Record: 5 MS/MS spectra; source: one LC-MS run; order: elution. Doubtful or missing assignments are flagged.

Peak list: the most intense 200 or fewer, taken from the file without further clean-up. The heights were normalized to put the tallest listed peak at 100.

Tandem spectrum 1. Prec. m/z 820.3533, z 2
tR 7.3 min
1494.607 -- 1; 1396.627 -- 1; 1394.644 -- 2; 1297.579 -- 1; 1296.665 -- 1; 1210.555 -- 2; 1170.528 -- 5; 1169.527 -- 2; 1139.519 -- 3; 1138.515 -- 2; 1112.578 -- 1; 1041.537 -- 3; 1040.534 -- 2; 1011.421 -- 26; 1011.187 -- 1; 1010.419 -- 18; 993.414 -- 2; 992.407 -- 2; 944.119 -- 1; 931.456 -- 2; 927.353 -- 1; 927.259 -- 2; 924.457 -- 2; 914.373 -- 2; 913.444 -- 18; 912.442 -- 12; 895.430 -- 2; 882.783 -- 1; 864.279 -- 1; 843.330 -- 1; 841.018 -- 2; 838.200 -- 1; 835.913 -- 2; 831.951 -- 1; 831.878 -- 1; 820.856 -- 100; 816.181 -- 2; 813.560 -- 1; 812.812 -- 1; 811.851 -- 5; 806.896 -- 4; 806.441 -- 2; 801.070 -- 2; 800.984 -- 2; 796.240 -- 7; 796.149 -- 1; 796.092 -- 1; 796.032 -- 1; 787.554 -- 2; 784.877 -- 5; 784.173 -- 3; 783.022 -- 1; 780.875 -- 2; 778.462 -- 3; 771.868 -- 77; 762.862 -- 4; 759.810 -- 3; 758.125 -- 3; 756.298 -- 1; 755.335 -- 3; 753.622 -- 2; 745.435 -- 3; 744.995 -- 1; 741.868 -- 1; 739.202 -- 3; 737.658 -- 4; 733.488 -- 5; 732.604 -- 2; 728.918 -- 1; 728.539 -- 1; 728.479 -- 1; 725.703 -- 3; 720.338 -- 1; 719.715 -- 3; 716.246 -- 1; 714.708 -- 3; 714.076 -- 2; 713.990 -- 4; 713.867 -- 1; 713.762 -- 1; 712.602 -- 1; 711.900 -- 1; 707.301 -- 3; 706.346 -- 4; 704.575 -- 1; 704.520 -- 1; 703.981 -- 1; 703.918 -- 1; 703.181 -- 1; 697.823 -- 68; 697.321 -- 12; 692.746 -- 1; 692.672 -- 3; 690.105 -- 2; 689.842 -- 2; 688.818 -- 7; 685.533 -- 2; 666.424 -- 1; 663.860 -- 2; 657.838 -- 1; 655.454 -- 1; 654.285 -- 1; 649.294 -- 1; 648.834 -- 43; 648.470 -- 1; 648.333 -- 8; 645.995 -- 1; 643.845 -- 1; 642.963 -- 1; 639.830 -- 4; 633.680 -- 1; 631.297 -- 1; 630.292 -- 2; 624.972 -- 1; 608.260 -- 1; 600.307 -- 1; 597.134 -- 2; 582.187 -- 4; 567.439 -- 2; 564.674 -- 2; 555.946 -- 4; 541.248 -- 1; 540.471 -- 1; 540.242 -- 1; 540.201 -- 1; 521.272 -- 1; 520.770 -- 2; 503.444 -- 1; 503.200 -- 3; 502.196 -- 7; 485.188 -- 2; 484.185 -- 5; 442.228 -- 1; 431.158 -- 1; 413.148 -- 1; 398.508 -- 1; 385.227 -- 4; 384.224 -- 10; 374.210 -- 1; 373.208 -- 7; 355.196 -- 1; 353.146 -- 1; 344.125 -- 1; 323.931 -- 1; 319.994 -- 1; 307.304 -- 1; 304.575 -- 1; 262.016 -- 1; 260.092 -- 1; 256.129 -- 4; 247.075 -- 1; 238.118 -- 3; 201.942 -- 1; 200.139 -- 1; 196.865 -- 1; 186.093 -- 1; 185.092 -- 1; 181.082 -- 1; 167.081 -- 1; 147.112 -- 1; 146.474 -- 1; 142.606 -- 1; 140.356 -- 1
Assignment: MDPSAKPSASQS(+79.97)PEK (likely, 65%); MDPSAKPSAS(+79.97)QSPEK (long shot, 10%); MDPSAKPS(+79.97)ASQSPEK (long shot, 5%); other (long shot, 20%)
Explained peaks for the leading candidate:
147.112: y_1
247.075: b_2
344.125: b_3
355.196: y_3-H2O
373.208: y_3
374.210: y_3 M+1
413.148: b_4-H2O
431.158: b_4
442.228: y_4-H3PO4
484.185: b_5-H2O
485.188: b_5-H2O M+1
502.196: b_5
503.200: b_5 M+1
520.770: y_10-H3PO4^2
521.272: y_10-H3PO4^2 M+1
540.201: y_4
630.292: b_6
631.297: b_6 M+1
648.333: y_13-H3PO4^2
697.321: y_13^2
912.442: y_9-H3PO4
992.407: y_9-H2O
993.414: y_9-H2O M+1
1010.419: y_9
1040.534: y_10-H3PO4
1138.515: y_10
1169.527: b_12-H3PO4

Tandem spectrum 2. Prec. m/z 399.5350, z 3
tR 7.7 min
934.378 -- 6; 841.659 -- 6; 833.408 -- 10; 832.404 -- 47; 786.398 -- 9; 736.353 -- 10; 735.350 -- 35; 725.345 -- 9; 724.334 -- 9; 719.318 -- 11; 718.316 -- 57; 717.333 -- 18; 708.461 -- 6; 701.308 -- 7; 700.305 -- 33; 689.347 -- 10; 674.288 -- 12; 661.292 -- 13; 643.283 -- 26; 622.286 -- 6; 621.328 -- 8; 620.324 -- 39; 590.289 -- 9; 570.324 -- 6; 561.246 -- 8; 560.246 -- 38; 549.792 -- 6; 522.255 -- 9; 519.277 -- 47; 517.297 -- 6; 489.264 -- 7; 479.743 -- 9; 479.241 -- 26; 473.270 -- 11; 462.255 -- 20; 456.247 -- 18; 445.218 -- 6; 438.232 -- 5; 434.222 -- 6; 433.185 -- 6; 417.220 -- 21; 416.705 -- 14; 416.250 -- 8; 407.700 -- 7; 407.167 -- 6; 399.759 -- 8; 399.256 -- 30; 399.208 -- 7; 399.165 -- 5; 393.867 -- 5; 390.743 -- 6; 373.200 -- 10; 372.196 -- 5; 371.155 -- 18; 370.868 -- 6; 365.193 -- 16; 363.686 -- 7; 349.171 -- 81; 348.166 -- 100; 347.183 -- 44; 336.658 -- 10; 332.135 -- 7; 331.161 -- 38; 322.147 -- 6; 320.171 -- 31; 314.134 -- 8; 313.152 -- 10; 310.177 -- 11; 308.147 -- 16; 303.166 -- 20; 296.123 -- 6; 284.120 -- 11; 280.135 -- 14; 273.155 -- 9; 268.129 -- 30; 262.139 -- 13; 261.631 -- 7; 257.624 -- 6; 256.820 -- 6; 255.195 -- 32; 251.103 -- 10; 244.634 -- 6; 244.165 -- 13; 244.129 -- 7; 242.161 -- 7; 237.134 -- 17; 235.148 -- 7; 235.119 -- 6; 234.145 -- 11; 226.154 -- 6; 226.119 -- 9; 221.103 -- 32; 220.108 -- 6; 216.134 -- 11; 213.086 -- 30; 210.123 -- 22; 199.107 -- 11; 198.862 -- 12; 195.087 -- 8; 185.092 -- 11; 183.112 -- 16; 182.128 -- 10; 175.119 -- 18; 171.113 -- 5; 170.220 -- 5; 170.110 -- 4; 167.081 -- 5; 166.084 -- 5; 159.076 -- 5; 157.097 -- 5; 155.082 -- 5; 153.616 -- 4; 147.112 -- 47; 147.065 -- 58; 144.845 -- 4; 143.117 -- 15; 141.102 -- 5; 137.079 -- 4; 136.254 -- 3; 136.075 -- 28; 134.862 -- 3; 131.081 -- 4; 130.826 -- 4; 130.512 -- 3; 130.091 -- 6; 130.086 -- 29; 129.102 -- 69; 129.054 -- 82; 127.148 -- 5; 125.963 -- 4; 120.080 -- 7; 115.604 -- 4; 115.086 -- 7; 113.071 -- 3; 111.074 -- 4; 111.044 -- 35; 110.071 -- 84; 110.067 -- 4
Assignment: QVHPDTGISS(+27.99)K (likely, 70%); QVHPDTGIS(+27.99)SK (long shot, 20%)
Explained peaks for the leading candidate:
110.071: immonium H
111.074: immonium H M+1
129.102: y_1-H2O
130.086: y_1-NH3
131.081: int TG-CO
143.117: int GI-CO
147.112: y_1
159.076: int TG
166.084: y_3-H2O^2
171.113: int GI
185.092: int PD-CO
210.123: b_2-H2O
213.086: int PD
235.119: int HP
237.134: int VH
244.129: y_2-H2O
262.139: y_2
280.135: b_5-H2O^2
296.123: int PDT-H2O
314.134: int PDT
331.161: y_3-H2O
347.183: b_3-H2O
348.166: b_3-NH3
365.193: b_3
371.155: int PDTG
407.700: y_8-H2O^2
416.705: y_8^2
445.218: b_4-NH3
519.277: y_5
560.246: b_5-NH3
561.246: b_5-NH3 M+1
620.324: y_6
621.328: y_6 M+1
661.292: b_6-NH3
717.333: b_7-H2O
718.316: b_7-NH3
719.318: b_7-NH3 M+1
832.404: y_8
833.408: y_8 M+1

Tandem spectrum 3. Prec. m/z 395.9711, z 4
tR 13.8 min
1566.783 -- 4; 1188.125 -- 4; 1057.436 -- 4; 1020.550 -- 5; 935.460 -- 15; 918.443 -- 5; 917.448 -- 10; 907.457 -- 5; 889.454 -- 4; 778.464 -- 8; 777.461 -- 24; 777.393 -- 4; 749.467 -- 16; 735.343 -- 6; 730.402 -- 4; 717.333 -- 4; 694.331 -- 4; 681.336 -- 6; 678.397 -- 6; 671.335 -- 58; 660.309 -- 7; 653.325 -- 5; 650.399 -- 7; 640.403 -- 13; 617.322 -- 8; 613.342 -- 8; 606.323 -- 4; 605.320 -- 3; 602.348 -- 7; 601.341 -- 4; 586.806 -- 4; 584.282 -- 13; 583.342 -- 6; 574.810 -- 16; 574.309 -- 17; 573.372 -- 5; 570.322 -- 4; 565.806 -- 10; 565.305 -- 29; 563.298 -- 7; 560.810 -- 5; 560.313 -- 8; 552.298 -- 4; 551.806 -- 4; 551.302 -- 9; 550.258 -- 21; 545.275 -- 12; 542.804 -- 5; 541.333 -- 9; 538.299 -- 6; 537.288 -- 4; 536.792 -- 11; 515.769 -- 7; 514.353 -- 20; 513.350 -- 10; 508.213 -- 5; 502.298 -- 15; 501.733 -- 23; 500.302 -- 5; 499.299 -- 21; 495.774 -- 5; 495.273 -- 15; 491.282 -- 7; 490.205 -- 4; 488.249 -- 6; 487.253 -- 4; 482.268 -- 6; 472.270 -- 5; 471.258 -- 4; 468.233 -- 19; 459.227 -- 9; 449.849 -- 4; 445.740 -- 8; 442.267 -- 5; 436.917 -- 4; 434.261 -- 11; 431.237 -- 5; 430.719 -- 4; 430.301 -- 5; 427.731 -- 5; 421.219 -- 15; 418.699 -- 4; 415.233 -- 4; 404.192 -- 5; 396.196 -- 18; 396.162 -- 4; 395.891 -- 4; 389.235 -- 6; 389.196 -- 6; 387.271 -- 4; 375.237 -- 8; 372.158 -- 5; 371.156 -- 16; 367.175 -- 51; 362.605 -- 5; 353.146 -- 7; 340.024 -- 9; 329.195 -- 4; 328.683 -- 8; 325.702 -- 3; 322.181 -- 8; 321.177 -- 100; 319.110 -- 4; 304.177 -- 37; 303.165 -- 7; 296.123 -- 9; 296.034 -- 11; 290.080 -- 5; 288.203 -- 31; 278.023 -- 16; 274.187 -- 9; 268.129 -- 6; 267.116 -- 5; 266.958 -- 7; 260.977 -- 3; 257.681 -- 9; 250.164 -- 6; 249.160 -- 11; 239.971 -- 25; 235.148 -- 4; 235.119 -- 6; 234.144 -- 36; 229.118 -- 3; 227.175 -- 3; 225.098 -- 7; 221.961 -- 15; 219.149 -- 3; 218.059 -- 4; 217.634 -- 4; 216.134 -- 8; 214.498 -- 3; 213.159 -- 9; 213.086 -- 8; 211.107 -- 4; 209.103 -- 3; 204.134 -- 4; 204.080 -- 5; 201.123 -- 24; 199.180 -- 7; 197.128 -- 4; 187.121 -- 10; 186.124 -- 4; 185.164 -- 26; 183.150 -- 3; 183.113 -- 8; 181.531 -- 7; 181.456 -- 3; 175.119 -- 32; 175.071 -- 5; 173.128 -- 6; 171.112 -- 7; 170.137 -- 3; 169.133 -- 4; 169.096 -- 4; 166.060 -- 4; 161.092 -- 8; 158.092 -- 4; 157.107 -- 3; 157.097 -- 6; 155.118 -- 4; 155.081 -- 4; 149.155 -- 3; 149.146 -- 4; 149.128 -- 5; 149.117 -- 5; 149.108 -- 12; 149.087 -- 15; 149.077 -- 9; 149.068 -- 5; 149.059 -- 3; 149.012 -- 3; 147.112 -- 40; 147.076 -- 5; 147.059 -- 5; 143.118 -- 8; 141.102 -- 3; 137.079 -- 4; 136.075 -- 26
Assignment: unassigned

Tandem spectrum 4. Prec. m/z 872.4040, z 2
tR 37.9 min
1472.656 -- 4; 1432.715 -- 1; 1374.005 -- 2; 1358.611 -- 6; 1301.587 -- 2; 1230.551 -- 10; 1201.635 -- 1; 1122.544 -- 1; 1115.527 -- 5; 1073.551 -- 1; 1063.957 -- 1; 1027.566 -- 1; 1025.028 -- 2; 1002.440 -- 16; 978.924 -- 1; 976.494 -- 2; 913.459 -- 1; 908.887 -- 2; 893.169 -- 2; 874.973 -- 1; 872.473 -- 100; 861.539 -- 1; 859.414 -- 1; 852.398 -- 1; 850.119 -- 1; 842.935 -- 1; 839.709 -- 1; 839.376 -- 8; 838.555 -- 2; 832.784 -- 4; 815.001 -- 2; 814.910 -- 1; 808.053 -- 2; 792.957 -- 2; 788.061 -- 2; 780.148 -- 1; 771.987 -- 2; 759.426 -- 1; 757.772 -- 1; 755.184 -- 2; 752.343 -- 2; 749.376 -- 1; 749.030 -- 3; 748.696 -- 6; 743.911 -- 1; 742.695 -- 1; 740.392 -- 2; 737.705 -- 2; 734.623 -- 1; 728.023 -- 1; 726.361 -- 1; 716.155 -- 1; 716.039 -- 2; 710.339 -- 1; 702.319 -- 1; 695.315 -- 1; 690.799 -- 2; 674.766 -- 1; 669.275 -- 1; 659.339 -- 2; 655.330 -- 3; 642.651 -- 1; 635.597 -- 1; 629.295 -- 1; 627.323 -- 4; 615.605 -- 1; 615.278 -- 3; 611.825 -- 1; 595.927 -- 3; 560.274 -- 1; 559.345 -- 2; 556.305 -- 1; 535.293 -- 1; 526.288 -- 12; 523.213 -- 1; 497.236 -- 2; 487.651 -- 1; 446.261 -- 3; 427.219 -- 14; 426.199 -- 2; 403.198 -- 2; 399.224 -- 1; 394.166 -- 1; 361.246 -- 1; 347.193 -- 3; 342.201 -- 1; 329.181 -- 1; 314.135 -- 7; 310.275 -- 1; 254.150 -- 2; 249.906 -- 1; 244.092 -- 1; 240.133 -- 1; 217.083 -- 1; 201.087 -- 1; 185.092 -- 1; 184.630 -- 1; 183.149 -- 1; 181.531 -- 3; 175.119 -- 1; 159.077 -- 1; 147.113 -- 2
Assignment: ASLNGADIYSGC(+57.02)C(+71.04)TLK (very likely, 90%)
PTMs: carbamidomethylation on C12 and propionamide on C13; Precursor mass error: -1.9 ppm; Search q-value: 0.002; Species: Homo sapiens
Explained peaks:
147.113: y_1
159.077: b_2
244.092: int GAD
254.150: b_3-H2O
361.246: y_3
426.199: b_5-NH3
497.236: b_6-NH3
535.293: y_4
629.295: b_7
752.343: y_6
839.376: y_7
1002.440: y_8
1115.527: y_9
1230.551: y_10
1301.587: y_11
1358.611: y_12
1472.656: y_13

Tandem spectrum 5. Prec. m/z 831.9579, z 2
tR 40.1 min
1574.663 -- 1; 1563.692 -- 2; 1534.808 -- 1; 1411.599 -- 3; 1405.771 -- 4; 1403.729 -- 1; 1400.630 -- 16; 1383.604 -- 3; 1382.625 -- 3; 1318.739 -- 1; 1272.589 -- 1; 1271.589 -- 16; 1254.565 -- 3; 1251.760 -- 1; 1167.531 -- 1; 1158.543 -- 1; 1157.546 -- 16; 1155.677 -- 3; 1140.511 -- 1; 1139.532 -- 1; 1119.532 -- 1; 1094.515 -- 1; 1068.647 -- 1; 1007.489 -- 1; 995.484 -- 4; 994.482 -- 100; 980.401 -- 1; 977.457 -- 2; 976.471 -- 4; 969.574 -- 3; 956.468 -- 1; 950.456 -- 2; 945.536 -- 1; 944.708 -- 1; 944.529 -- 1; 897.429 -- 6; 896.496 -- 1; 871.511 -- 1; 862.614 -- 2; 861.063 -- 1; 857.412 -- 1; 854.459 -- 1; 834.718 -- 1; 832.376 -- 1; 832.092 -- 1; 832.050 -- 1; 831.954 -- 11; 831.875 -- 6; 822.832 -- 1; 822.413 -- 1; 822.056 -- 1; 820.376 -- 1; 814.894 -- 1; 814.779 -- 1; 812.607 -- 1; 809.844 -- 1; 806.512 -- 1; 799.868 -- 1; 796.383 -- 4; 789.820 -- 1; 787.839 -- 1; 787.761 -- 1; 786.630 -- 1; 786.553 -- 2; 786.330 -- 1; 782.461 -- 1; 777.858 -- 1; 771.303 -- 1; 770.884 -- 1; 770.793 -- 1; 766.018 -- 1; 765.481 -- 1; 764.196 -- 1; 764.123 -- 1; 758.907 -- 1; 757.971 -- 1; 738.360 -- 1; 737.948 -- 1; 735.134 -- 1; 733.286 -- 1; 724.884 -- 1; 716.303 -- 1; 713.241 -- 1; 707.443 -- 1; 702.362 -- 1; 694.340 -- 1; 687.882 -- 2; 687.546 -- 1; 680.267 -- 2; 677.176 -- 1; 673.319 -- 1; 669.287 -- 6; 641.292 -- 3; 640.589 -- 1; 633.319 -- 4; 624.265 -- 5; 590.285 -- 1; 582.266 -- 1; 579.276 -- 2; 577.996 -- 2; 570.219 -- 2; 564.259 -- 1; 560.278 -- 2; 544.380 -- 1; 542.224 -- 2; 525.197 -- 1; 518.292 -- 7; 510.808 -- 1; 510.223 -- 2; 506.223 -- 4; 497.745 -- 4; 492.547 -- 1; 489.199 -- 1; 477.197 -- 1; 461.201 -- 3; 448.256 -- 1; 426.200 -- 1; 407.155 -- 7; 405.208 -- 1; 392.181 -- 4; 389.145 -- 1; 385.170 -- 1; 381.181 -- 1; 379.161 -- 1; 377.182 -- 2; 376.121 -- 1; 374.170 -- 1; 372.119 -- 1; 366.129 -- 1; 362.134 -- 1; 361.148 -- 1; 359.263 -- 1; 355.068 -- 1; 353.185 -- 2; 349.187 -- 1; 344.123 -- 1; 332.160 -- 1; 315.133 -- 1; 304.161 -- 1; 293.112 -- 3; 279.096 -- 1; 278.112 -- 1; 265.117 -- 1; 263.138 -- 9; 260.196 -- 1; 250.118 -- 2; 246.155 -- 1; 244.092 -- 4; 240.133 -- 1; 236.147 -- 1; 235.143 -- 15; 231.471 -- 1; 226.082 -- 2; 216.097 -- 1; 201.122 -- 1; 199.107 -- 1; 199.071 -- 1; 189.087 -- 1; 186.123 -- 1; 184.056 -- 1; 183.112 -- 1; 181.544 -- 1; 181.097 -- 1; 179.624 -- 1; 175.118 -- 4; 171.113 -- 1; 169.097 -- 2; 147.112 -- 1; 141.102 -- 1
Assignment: KESYSVYVYK(+57.02)VLK (toss-up, 40%); other (toss-up, 60%)
Explained peaks:
147.112: y_1
240.133: b_2-H2O
260.196: y_2
359.263: y_3
544.380: y_4
694.340: b_6
702.362: b_11^2
707.443: y_5
758.907: b_12^2
806.512: y_6
831.954: precursor^2
956.468: b_8
969.574: y_7
1068.647: y_8
1119.532: b_9
1155.677: y_9
1318.739: y_10
1403.729: b_11
1405.771: y_11
1534.808: y_12

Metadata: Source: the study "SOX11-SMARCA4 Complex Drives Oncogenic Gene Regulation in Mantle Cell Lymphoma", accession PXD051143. The analysed material came from Homo sapiens. Experimental condition: strain: JVM2; material: nuclear protein extract; genotype: BioID2-SOX11 fusion; treatment: doxycycline 0.1 ug/mL and biotin 50 uM; time: 24 h; extract: streptavidin pull-down of biotinylated proteins. Proteins were subjected to digestion with trypsin. Instrument: Orbitrap Fusion Lumos, HCD.